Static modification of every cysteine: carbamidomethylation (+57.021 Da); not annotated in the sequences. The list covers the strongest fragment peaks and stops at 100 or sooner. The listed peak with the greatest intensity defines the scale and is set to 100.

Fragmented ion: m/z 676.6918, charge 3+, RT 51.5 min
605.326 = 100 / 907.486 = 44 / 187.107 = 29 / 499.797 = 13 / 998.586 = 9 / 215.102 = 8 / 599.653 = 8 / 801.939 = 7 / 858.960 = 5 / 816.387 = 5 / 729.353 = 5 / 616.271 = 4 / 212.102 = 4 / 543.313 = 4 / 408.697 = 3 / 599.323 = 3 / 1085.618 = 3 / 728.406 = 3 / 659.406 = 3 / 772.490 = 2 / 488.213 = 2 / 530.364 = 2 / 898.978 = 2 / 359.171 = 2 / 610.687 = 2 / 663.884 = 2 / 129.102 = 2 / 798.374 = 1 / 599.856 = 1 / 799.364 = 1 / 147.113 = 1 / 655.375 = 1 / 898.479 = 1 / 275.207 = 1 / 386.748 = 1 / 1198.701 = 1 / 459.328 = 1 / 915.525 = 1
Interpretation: DVPNFEQLSPELEAALKK
Probability correct: 99%
Next best: none
Modifications: none; Mass error: -1.9 ppm; Intensity explained: 92%; Backbone bonds with an ion: 14 of 17; Precursor neutral mass: 2027.054 Da; Stretches of unproven order: D1-V2, P10-E11, A15-L16
Explained peaks: 129.102 y1-H2O+, 147.113 y1+, 187.107 a2+, 212.102 int(PN), 215.102 b2+, 275.207 y2+, 359.171 int(PNF), 386.748 y7++, 459.328 y4+, 488.213 int(PNFE), 499.797 y9++, 530.364 y5+, 543.313 y10++, 599.856 y11++, 605.326 y16+++, 616.271 int(PNFEQ), 655.375 y12-NH3++, 659.406 y6+, 663.884 y12++, 728.406 y13++, 729.353 int(PNFEQL), 772.490 y7+, 801.939 y14++, 858.960 y15++, 898.479 y16-H2O++, 898.978 y16-NH3++, 907.486 y16++, 998.586 y9+, 1085.618 y10+, 1198.701 y11+

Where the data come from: Recorded for this sample: run type: standard. Fragmentation: HCD. The sample consists of synthetic peptides.